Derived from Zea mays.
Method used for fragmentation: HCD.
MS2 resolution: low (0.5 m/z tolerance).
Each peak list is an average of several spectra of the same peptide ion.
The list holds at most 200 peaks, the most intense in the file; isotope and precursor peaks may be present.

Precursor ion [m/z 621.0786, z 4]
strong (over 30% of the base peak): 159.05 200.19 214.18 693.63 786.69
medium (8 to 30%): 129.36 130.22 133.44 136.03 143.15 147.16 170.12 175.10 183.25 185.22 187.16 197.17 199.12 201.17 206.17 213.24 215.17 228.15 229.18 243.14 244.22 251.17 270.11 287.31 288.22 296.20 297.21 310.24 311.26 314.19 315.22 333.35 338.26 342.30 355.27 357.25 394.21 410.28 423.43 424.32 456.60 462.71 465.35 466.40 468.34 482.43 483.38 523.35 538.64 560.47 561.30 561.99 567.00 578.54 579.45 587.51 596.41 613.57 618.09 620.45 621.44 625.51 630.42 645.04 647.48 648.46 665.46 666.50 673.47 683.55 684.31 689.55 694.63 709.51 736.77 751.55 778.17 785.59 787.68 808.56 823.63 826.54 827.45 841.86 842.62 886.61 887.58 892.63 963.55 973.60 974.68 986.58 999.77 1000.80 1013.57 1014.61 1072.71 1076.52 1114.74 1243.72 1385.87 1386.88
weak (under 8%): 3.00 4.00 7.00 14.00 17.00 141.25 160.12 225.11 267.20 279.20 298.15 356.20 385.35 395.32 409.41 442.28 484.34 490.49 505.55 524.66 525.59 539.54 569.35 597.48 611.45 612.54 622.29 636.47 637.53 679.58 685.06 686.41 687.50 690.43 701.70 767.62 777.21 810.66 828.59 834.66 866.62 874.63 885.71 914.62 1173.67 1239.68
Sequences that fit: {"QILQLSVQWPDTVFHEHLYK": "99%"}
Chemical formula: C117H173N29O31
Residues whose order the peaks leave open: Q1-L3, V7-Q8
What each peak is:
147.16,y(1)
159.05,imm. W
214.18,a(2)
225.11,b(2)-NH3
310.24,y(2)
338.26,b(3)-NH3
355.27,b(3)
356.20,b(3) M+1
423.43,y(3)
465.35,b(4)-H2O
483.38,b(4)
484.34,b(4) M+1
560.47,y(4)
579.45,b(5)-NH3
587.51,y(9)++
596.41,b(5)
645.04,y(10)++
665.46,b(6)-H2O
683.55,b(6)
689.55,y(5)
693.63,y(11)++
786.69,y(12)++
826.54,y(6)
827.45,y(6) M+1
892.63,b(8)-H2O
973.60,y(7)
974.68,y(7) M+1
1072.71,y(8)
1173.67,y(9)